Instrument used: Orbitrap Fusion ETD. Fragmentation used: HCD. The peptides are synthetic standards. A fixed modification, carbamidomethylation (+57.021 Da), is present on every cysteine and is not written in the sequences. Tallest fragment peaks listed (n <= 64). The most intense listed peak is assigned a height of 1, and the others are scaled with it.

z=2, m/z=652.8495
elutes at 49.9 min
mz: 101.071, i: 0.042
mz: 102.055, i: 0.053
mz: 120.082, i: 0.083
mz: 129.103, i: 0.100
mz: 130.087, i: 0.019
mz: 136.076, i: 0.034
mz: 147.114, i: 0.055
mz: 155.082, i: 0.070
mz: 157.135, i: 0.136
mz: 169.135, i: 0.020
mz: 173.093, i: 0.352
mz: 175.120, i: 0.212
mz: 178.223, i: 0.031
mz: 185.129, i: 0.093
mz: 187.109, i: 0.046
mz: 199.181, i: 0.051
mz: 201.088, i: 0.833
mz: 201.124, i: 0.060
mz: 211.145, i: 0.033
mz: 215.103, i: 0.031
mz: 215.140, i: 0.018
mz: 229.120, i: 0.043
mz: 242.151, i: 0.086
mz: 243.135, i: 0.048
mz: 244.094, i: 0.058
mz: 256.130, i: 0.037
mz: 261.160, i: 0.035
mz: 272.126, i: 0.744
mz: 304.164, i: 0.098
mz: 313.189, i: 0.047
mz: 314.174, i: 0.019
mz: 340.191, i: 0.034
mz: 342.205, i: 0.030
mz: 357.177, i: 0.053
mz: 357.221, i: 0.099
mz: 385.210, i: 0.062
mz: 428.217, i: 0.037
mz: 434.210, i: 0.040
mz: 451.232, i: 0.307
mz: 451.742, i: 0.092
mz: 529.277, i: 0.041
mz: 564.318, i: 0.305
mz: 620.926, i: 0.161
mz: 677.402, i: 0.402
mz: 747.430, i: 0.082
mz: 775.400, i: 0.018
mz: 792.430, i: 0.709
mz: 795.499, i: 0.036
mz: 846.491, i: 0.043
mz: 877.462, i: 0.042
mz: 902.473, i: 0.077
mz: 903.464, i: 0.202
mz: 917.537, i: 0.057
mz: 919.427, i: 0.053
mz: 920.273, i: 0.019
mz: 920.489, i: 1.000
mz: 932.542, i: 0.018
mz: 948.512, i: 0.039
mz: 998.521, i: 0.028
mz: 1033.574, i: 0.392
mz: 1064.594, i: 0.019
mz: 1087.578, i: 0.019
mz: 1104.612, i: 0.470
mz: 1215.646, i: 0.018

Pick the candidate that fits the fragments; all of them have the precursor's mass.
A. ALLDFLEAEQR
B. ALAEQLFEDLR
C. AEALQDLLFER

C, AEALQDLLFER. Ion matches (b and y): 2 for A, 6 for B and 12 for C.

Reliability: 99%
Peak identities:
920.489	y7
201.088	b2
272.126	b3
792.430	y6
1104.612	y9
677.402	y5
1033.574	y8
173.093	a2
451.232	y3
564.318	y4
175.120	y1
903.464	y7-NH3
157.135	internal-AL-CO
357.221	a4
304.164	y2
185.129	internal-AL
451.742	y7-H2O^2+
242.151	internal-LQ
120.082	Imm-F
902.473	y7-H2O
385.210	b4
201.124	internal-DL-CO
244.094	internal-QD
357.177	internal-LQD
102.055	Imm-E
313.189	internal-ALQ
229.120	internal-DL
101.071	Imm-Q
434.210	y3-NH3
428.217	internal-ALQD
261.160	internal-LF
342.205	internal-DLL
1087.578	y9-NH3
314.174	internal-EAL
775.400	y6-NH3
1215.646	y10-H2O